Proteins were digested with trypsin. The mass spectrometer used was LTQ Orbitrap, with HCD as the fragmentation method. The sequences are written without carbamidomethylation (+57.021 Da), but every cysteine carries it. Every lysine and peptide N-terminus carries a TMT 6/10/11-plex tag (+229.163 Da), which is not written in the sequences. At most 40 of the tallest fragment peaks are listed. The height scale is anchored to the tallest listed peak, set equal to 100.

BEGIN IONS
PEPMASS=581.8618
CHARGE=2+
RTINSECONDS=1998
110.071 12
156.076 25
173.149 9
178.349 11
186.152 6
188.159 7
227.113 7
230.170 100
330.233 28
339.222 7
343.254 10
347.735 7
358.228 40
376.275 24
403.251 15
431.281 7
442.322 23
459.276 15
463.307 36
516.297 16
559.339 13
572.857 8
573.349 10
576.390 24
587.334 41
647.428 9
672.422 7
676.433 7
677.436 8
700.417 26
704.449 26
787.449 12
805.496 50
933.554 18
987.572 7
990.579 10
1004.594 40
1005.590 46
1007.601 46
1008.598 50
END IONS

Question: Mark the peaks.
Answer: cleaved tag (230.17); y6 (805.50); b4 (587.33); b1 (358.23); y2 (463.31); a1 (330.23); b5 (700.42); y5 (704.45); y1 (376.28); y3 (576.39); b3 (516.30); b2 (459.28); y6^2+ (403.25); a4 (559.34); b6 (787.45); p-NH3^2+ (573.35); y4 (647.43); p-H2O^2+ (572.86); a2 (431.28); a5 (672.42)

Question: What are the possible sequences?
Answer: QTGALSK
Estimated confidence: confident

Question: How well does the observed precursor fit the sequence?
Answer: Error -2.8 ppm vs. calculated m/z 581.8634.